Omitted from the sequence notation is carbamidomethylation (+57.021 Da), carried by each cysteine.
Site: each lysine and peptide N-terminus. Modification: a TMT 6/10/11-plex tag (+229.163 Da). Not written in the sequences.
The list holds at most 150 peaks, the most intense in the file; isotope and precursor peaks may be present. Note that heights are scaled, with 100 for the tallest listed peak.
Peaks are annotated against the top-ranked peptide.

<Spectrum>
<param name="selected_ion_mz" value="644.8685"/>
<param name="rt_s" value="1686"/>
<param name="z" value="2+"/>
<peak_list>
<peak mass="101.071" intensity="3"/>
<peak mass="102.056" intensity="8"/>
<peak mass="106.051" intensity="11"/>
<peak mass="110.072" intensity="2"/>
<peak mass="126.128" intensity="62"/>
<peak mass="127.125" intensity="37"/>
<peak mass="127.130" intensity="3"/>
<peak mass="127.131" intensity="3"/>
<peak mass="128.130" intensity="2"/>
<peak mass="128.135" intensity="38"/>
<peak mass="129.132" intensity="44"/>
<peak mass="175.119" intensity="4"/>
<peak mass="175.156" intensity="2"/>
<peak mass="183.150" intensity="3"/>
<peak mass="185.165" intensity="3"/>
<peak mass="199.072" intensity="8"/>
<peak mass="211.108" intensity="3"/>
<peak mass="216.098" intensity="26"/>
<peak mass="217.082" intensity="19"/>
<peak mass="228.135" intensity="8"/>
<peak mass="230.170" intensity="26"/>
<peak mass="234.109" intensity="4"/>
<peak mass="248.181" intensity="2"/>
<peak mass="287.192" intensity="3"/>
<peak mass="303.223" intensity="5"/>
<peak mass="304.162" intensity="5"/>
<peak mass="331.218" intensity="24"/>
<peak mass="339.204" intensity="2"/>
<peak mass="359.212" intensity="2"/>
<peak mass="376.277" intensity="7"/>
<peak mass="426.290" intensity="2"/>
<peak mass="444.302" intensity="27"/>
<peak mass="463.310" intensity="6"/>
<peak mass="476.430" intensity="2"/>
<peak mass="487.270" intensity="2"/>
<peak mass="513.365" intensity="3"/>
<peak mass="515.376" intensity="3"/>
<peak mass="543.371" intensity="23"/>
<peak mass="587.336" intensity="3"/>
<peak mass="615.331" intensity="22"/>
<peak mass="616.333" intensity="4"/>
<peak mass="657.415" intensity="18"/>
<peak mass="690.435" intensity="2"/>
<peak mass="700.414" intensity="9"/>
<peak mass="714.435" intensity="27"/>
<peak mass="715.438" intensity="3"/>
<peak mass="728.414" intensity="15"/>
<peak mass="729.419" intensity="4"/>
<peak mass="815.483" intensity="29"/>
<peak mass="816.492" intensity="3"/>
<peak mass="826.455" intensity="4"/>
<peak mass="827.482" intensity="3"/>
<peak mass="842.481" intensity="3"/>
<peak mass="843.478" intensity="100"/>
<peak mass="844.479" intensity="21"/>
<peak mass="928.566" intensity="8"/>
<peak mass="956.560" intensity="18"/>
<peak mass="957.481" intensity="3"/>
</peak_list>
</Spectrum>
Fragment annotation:
  101.071 immonium Q
  102.056 immonium E
  106.051 y_1
  126.128 reporter
  127.125 reporter
  127.130 reporter
  127.131 reporter
  128.130 reporter
  128.135 reporter
  129.132 reporter
  216.098 y_2-H2O
  217.082 y_2-NH3
  228.135 int(VQ)
  230.170 intact tag
  234.109 y_2
  303.223 a_1
  331.218 b_1
  426.290 b_2-H2O
  444.302 b_2
  515.376 a_3
  543.371 b_3
  657.415 b_4
  714.435 b_5
  715.438 b_5 isotope
  815.483 a_6
  816.492 a_6 isotope
  826.455 b_6-NH3
  843.478 b_6
  844.479 b_6 isotope
  928.566 a_7
  956.560 b_7
Candidate peptides: {"TIVNGELVQS": 0.99}
Molecular formula: C53[13C]4H98N13[15N]O19; Precursor error: -1.0 ppm; Protein match: Fatty acid-binding protein, intestinal (fabp2, Q8AX65); Protein positions: 108-117; Neutral mass: 1287.722 Da; Peptide ends: one end was not made by the enzyme; Residues whose order the peaks leave open: none

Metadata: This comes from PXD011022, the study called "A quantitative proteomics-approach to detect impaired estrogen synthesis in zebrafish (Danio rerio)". The sample material stems from Danio rerio. The protease used was trypsin. Instrument = Q Exactive.